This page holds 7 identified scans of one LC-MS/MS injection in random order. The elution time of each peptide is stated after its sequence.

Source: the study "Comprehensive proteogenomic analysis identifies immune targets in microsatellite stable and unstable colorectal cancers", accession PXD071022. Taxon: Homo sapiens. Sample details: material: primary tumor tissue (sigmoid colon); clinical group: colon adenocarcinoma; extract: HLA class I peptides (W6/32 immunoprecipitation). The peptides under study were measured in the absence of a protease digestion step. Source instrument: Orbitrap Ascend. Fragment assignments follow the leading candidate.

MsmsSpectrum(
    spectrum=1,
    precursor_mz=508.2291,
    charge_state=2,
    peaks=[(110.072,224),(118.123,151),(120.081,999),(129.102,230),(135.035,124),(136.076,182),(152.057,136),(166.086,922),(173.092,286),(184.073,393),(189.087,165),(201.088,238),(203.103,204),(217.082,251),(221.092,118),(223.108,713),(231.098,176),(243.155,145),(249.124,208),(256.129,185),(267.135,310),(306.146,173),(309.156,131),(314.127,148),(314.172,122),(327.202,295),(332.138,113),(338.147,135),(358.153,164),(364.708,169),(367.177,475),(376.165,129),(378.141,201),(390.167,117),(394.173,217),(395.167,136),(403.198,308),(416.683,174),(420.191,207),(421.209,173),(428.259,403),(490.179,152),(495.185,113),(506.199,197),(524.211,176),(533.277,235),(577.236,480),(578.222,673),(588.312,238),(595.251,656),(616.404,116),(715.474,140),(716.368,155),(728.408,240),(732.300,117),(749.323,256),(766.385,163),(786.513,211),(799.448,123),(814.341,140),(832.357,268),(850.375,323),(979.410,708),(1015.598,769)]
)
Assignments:
* 166.086 = y1 +F
* 267.135 = y2 +T
* 421.209 = y4 +PG
* 395.167 = b3 +QEH
* 524.211 = b4 +E
* 595.251 = b5 +A
* 749.323 = b7 +PG
* 850.375 = b8 +T
* 249.124 = y2-18
* 306.146 = y3-18
* 403.198 = y4-18
* 378.141 = b3-17
* 506.199 = b4-18
* 577.236 = b5-18
* 578.222 = b5-17
* 732.300 = b7-17
* 832.357 = b8-18
* 416.683 = b8-18^2
* 367.177 = a3
* 173.092 = EA-28 internal
* 201.088 = EA internal
* 256.129 = PGT internal
* 338.147 = HEA internal
* 110.072 = imm. H
* 120.081 = imm. F
Call: QEHEAPGTF [99%]
Eluted at 34.0 min

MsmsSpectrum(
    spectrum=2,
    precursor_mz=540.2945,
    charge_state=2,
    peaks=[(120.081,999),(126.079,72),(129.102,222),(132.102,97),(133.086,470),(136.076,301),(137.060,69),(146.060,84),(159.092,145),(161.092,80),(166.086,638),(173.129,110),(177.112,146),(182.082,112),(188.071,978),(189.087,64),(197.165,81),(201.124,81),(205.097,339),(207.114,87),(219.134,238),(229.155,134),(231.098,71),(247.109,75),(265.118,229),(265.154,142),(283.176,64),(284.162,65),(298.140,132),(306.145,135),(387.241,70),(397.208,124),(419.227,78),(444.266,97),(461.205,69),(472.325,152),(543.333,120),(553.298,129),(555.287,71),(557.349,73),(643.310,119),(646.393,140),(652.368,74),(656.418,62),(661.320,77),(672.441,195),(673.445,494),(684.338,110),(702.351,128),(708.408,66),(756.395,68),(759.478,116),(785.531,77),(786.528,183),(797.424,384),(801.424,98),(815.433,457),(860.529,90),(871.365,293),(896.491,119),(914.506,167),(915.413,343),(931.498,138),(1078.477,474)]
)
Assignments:
* 166.086 = y1 +F
* 265.154 = y2 +V
* 708.408 = y6
* 702.351 = b6
* 815.433 = b7 +L
* 914.506 = b8 +V
* 553.298 = b5-18
* 684.338 = b6-18
* 797.424 = b7-18
* 896.491 = b8-18
* 231.098 = a2
* 444.266 = LKAM internal
* 120.081 = imm. F
Call: EELKAMLVF [99%]
Eluted at 103.8 min

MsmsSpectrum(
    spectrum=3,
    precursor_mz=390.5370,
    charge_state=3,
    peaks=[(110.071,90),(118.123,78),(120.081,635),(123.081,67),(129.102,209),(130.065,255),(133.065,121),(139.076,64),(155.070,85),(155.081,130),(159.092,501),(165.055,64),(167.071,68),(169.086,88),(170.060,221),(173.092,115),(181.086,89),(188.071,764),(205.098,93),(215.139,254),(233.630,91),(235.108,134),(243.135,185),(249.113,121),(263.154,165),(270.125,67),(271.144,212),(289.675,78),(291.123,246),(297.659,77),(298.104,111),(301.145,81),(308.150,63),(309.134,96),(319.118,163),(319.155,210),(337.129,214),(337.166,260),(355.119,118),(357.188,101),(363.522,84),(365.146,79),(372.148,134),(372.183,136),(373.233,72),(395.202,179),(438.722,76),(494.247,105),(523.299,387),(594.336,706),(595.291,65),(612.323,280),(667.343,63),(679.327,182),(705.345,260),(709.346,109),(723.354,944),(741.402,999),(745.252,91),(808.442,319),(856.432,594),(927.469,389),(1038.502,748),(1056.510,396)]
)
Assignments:
* 395.202 = y3 +RGY
* 523.299 = y4 +K
* 594.336 = y5 +A
* 741.402 = y6 +F
* 856.432 = y7 +D
* 927.469 = y8 +A
* 1056.510 = y9 +E
* 243.135 = b2 +LE
* 1038.502 = y9-18
* 215.139 = a2
* 120.081 = imm. F
Call: LEADFAKRGY [99%]
Looks chimeric with: AERHTQIQW/3 at m/z 390.20, with y1 205.098, b3 357.188, b4 494.247, b5 595.291, b6 723.354
Eluted at 48.5 min

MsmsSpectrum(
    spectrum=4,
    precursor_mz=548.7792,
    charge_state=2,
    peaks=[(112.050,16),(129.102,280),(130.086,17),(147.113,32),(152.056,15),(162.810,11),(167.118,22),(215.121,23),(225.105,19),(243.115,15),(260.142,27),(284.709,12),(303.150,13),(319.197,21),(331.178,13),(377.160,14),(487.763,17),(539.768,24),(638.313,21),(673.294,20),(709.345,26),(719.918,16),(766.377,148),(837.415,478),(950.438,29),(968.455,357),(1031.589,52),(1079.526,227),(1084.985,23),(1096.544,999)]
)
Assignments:
* 147.113 = y1 +K
* 319.197 = y3 +TA
* 638.313 = y6 +MST
* 709.345 = y7 +A
* 766.377 = y8 +G
* 837.415 = y9 +A
* 968.455 = y10 +M
* 260.142 = b2 +KM
* 331.178 = b3 +A
* 950.438 = b10
* 129.102 = y1-18
* 130.086 = y1-17
* 243.115 = b2-17
* 539.768 = parent-18^2
* 1096.544 = parent
Call: KMAGAMSTTAK [99%]
Eluted at 16.5 min

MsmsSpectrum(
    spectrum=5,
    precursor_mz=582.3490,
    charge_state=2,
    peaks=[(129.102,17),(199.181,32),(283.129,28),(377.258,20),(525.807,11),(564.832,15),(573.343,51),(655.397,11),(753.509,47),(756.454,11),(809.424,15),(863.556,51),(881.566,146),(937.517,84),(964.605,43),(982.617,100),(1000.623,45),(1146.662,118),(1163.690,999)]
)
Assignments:
* 283.129 = y2 +TY
* 809.424 = y6
* 937.517 = y7 +K
* 525.807 = y8^2 +I
* 753.509 = b6
* 377.258 = b6^2
* 881.566 = b7 +Q
* 982.617 = b8 +T
* 863.556 = b7-18
* 964.605 = b8-18
* 199.181 = a2
* 573.343 = parent-18^2
* 1163.690 = parent
Call: LIKRNKQTY [99%]
Eluted at 14.1 min

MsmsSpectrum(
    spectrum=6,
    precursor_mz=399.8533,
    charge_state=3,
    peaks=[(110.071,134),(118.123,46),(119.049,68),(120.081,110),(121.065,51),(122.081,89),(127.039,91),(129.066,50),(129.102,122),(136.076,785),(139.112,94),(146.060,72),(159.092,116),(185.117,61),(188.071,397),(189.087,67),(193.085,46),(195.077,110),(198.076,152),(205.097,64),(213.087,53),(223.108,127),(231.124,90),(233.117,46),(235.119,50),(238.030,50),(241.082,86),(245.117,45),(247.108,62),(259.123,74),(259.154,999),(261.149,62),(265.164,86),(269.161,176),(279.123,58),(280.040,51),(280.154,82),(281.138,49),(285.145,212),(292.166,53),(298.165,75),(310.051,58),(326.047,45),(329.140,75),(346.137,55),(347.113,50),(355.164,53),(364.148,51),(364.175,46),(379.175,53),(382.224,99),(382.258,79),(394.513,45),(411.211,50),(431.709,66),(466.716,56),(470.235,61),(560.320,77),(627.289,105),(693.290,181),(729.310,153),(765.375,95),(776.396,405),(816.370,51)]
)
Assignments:
* 269.161 = y2 +HI
* 560.320 = y4 +YK
* 776.396 = y6 +SE
* 470.235 = y7^2 +Y
* 241.082 = b2-18
* 110.071 = imm. H
* 136.076 = imm. Y
Call: EEYSEYKHI [98%]
Eluted at 39.9 min

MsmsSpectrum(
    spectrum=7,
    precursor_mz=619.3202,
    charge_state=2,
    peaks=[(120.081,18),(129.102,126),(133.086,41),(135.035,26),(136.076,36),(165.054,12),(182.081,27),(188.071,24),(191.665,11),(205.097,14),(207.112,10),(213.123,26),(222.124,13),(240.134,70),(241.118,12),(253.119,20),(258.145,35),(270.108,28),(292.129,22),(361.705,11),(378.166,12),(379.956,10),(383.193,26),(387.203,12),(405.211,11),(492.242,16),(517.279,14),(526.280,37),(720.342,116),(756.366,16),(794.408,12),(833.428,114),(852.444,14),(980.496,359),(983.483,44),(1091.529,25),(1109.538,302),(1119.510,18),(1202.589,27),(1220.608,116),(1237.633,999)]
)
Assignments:
* 205.097 = y1 +W
* 292.129 = y2 +S
* 720.342 = y7
* 833.428 = y8 +L
* 980.496 = y9 +F
* 1109.538 = y10 +E
* 258.145 = b2 +KE
* 405.211 = b3 +F
* 517.279 = b10^2
* 1091.529 = y10-18
* 240.134 = b2-18
* 241.118 = b2-17
* 387.203 = b3-18
* 1237.633 = parent
* 120.081 = imm. F
Call: KEFLGRTGGSW [99%]
Eluted at 59.0 min